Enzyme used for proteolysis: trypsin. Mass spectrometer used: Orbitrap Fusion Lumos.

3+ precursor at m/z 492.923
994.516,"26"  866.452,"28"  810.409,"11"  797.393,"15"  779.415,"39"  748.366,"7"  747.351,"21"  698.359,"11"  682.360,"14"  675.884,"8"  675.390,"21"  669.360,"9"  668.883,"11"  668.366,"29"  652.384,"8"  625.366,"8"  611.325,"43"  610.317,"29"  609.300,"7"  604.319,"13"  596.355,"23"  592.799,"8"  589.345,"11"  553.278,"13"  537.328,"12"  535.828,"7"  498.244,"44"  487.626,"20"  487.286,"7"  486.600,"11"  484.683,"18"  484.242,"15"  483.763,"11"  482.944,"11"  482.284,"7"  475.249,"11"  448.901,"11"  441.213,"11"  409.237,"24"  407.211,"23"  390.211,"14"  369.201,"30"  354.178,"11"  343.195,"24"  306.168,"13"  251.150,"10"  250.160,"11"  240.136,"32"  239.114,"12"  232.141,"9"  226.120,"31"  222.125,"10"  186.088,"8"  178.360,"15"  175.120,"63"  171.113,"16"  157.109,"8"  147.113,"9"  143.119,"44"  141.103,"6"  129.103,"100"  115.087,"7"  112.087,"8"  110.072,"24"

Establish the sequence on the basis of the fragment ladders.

For precursor m/z 492.923 and charge 3+: neutral mass 1475.747 Da.

y ladder as read from the C-terminus, with water plus a proton (19.018) as the base:
y1 175.120: +156.102 = R
y2 232.141: +57.021 = G
y3 369.201: +137.060 = H
y4 498.244: +129.043 = E
y6 682.360: +184.116 = a gap consistent with A + L/I
y7 779.415: +97.055 = P
y9 994.516: +215.101 = a gap consistent with N + T, or Q + S
MH+ minus the last y ion: 482.24 = an unresolved gap

The b series goes from the N-terminus, and its starting value is a proton (1.007):
b 611.325: +610.318 = an unresolved gap
b 698.359: +87.034 = S
b 866.452: +168.093 = a gap consistent with A + P

Given the precursor mass, the b ion at 611.325 and the y ion at 994.516 break bonds that are 128.08 apart: Q
Given the precursor mass, the b ion at 866.452 and the y ion at 682.360 break bonds that are 71.05 apart: A
Given the precursor mass, the b ion at 866.452 and the y ion at 498.244 break bonds that are 113.07 apart: L/I

Partial sequence: <gap 482.24>QSPALEHGR. L stands for leucine or isoleucine, which have the same mass.

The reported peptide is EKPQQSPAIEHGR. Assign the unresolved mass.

Gap 482.24 -> EKPQ (482.249)
Total: 1475.748 Da calculated, 1475.747 Da from the precursor.

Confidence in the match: near certain
Fragment ions:
immonium H: 110.072
immonium R-17: 112.087
y1-18: 157.109
y1: 175.120
y2: 232.141
b2-18: 240.136
y5(2+): 306.168
PQQ internal: 354.178
y3: 369.201
y7(2+): 390.211
y11(3+): 407.211
PQQS internal: 441.213
y4: 498.244
y10-17(2+): 553.278
PQQSPA internal: 609.300
y11(2+): 610.317
b5: 611.325
y6: 682.360
b6: 698.359
y7: 779.415
b8: 866.452
y9: 994.516